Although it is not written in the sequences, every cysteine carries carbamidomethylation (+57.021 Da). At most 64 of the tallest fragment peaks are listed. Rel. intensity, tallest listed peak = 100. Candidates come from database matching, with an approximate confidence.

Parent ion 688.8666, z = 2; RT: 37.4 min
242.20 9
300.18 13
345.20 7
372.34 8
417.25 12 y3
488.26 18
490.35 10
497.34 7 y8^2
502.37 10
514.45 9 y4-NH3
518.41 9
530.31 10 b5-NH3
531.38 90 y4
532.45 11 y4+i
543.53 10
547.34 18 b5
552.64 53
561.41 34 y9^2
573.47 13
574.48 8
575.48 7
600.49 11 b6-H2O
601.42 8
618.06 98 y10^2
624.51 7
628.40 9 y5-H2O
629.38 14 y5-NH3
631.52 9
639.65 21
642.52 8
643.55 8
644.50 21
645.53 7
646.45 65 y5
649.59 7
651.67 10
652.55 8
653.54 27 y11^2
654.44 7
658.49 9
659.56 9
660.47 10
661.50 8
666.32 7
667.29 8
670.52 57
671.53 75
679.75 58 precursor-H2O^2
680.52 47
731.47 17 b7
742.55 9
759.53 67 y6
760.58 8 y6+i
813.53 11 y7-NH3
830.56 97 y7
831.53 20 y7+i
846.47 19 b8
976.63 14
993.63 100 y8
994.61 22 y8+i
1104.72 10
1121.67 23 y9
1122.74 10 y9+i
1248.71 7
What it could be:
#1 AAIQYAIDNNRK, 0.99
Elemental formula: C59H97N19O19 | Theoretical neutral mass: 1375.7208 Da | Error: -1.6 ppm | Backbone bonds with an ion: 9 of 11 | Neutral mass: 1375.719 Da

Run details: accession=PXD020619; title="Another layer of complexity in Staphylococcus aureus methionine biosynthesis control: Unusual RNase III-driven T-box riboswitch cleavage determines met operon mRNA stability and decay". Sample organism: Staphylococcus aureus subsp. aureus str. Newman. Digested with trypsin. Acquired with CID fragmentation. The fragment scans are low resolution (about ±0.5 m/z).